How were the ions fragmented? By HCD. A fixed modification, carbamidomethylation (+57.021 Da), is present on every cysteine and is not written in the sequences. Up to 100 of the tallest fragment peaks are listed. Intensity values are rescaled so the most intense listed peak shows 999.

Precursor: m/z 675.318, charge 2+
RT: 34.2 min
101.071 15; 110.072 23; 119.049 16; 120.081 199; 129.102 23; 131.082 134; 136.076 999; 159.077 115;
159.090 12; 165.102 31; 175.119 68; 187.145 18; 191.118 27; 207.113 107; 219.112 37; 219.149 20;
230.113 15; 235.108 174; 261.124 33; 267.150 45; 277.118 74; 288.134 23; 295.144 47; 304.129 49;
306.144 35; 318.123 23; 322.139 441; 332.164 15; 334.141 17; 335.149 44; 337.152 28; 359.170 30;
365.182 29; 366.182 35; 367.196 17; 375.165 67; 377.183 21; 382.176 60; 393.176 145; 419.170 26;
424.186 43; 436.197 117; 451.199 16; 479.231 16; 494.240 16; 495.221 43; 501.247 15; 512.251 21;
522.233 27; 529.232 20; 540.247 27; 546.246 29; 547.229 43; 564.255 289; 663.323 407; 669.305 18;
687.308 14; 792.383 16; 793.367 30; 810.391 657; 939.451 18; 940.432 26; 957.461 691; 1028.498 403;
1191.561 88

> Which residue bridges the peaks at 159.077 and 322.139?
A difference of 163.062 is observed; it matches tyrosine (Y), residue mass 163.063.

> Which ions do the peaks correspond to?
175.12 = y1, 335.15 = y2, 436.20 = y3, 564.26 = y4, 663.32 = y5, 332.16 = y5 2+, 810.39 = y6, 957.46 = y7, 479.23 = y7 2+, 1028.50 = y8, 1191.56 = y9, 159.08 = b2, 322.14 = b3, 393.18 = b4, 540.25 = b5, 687.31 = b6, 318.12 = y2-NH3, 419.17 = y3-NH3, 546.25 = y4-H2O, 547.23 = y4-NH3, 792.38 = y6-H2O, 793.37 = y6-NH3, 939.45 = y7-H2O, 940.43 = y7-NH3, 304.13 = b3-H2O, 375.17 = b4-H2O, 522.23 = b5-H2O, 669.31 = b6-H2O, 131.08 = a2, 365.18 = a4, 512.25 = a5, 191.12 = internal AF-CO, 207.11 = internal AY-CO, 219.11 = internal AF, 230.11 = internal QT, 235.11 = internal AY, 267.15 = internal FF-CO, 295.14 = internal FF, 306.14 = internal AYA, 366.18 = internal AFF, 382.18 = internal YAF, 101.07 = Imm-Q, 120.08 = Imm-F, 136.08 = Imm-Y

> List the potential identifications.
SAYAFFVQTCR [secure]

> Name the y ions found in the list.
y1, y2, y3, y4, y5, y6, y7, y8 and y9.

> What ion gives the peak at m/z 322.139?
m/z 322.139 = b3; the first 3 residues (SAY), charge 1+.

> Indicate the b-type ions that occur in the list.
b2, b3, b4, b5 and b6.

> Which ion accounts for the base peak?
m/z 136.076 = Imm-Y; the immonium ion of tyrosine.